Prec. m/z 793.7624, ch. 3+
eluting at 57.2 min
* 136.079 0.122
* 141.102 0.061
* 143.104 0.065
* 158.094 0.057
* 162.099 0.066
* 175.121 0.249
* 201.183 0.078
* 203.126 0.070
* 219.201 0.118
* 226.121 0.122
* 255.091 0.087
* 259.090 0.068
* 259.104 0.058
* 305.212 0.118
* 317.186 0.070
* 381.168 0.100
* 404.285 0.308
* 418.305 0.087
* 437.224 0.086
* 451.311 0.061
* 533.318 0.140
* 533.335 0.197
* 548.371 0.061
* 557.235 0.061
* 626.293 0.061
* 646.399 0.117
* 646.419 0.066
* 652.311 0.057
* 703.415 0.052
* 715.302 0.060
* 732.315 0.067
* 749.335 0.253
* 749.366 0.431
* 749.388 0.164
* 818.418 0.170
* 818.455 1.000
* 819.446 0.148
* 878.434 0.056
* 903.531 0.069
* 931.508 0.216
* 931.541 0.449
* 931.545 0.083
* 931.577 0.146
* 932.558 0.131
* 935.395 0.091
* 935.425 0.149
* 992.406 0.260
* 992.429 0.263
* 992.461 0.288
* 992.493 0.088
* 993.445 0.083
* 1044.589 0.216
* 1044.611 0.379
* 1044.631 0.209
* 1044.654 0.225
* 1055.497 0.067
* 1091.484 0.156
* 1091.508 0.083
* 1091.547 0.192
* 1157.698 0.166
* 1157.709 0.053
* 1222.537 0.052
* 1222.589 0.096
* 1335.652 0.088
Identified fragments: 175.121: y(1); 652.311: y(5); 749.366: y(6); 935.425: y(8); 992.429: y(9); 1091.508: y(10); 1222.537: y(11); 1335.652: y(12); 404.285: b(1); 533.318: b(2); 646.399: b(3); 818.455: b(5); 931.541: b(6); 1044.631: b(7); 1157.709: b(8); 158.094: y(1)-NH3; 305.212: intact tag
Peptide call: [+304.2054]-VELGDILLMVGGEPQSFDR (very high)
Formula: C98[13C]7H171N26[15N]O33S
Precursor mass error: +8.2 ppm
Cleavages seen: 13 of 18
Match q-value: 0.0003
Species: Arachis hypogaea

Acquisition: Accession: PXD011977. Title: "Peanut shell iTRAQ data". The sample is from Arachis hypogaea. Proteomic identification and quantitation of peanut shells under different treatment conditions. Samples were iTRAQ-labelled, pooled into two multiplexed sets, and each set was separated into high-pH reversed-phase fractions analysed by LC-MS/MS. The sample: run type: fraction series; material: shell; extract: high-pH reversed-phase peptide fraction; itraq channels: mixed treatment conditions. The proteins were cleaved with trypsin. Instrument for these spectra: TripleTOF 5600.